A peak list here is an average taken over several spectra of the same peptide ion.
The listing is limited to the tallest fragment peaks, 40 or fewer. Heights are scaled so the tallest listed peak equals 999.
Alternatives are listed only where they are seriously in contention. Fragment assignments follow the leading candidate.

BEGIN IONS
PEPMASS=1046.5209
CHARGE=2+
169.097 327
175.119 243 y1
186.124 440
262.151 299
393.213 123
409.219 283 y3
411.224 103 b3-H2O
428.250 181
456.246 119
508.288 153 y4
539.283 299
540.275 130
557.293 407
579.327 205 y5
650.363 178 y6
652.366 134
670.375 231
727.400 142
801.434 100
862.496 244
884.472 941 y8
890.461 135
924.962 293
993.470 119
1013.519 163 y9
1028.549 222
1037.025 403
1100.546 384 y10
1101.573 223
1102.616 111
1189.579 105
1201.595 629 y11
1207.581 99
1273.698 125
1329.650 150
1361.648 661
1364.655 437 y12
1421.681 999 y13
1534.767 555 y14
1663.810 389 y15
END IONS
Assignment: ELK[+58.0055]ELGYTSEPHAAVAYR
Posterior probability: 0.99
Not ruled out: -
Formula: C93H142N24O31 | Theoretical neutral mass: 2091.0273 Da | Backbone bonds with an ion: 13 of 17 | From protein: Threonine synthase (thrC, P00934) | Organism: Escherichia coli

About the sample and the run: The biological source of the sample is Escherichia coli. Frag. method: HCD.